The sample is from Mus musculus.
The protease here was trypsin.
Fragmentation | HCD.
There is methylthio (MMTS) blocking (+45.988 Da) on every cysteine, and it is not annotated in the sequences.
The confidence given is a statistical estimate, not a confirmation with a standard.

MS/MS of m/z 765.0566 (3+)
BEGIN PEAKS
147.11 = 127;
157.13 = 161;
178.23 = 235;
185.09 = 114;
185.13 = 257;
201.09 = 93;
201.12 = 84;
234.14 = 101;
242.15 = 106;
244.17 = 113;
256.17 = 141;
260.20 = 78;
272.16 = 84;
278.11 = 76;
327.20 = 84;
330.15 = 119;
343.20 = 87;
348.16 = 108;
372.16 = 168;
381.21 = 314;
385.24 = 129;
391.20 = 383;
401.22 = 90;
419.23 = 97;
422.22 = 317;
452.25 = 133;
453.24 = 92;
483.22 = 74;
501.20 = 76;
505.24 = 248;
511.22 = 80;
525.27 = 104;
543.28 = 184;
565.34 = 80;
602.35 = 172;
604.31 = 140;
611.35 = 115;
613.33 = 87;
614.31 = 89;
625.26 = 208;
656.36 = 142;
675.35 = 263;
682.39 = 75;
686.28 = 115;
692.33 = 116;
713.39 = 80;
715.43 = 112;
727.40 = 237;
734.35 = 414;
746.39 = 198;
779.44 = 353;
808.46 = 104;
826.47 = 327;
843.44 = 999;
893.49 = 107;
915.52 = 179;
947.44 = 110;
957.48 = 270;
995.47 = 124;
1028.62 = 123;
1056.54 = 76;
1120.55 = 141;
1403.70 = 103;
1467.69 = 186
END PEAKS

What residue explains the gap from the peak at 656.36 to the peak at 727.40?
The spacing of 71.04 matches alanine (A), whose residue mass is 71.04.

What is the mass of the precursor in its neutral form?
The calculation (m/z − 1.00728) × 3 returns 2292.148 Da.

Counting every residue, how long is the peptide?
Peptide length = 22 residues.

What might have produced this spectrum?
ALAETGIAVPSYYNPAAVNPM(+15.99)K
Chance of being right: 99%

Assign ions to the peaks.
y1 147.11
a2 157.13
int PS 185.09
b2 185.13
int AE 201.09
int GIA 242.15
b3 256.17
int TGI 272.16
int YN 278.11
y3-CH4SO 327.20
int PSY-H2O 330.15
int TGIA 343.20
int PSY 348.16
y3 391.20
y8²⁺ 422.22
int PAAVN 453.24
y4 505.24
int PSYY 511.22
b6-H2O 525.27
b6 543.28
y5 604.31
y6-CH4SO 611.35
int PSYYN 625.26
b7 656.36
y6 675.35
y7-CH4SO 682.39
b8 727.40
y13²⁺ 734.35
y7 746.39
y8-CH4SO 779.44
b9-H2O 808.46
b9 826.47
y8 843.44
y9-CH4SO 893.49
y9 957.48
y10-CH4SO 1056.54
y10 1120.55
y13-CH4SO 1403.70
y13 1467.69

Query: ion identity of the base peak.
m/z 843.44 is labelled y8, which refers to the last 8 residues (PAAVNPMK), charge 1+.